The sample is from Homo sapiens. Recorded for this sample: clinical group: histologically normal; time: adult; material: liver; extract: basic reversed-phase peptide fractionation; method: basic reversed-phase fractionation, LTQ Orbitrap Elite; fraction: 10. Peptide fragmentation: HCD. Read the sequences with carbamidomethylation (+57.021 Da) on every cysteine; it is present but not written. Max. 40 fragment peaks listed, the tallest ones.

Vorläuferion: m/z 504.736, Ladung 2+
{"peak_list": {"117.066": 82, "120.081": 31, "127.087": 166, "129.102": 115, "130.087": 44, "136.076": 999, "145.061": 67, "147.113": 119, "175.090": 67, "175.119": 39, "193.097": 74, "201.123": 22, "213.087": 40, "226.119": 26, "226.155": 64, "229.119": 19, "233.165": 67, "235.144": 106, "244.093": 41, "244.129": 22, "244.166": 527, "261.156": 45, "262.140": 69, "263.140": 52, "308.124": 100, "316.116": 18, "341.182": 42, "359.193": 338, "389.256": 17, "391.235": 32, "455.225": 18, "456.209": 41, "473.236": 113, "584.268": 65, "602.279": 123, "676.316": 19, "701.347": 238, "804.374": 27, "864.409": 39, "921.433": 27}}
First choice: SGYVENPDK (0.99)
PTMs: none; Calculated mass: 1007.4560 Da; Explained intensity: 71%; Protein: Acyl-coenzyme A synthetase ACSM2B, mitochondrial (ACSM2B, Q68CK6); Precursor neutral mass: 1007.457 Da; Residues the ladder does not order: none
Annotation: 117.066 = a(2), 129.102 = y(1)-H2O, 130.087 = y(1)-NH3, 136.076 = Imm-Y, 145.061 = b(2), 147.113 = y(1), 201.123 = internal VE-CO, 213.087 = internal PD, 229.119 = internal VE, 235.144 = internal YV-CO, 244.093 = internal EN, 244.129 = y(2)-H2O, 262.140 = y(2), 263.140 = internal YV, 308.124 = b(3), 341.182 = y(3)-H2O, 359.193 = y(3), 455.225 = y(4)-H2O, 456.209 = y(4)-NH3, 473.236 = y(4), 584.268 = y(5)-H2O, 602.279 = y(5), 701.347 = y(6), 864.409 = y(7), 921.433 = y(8)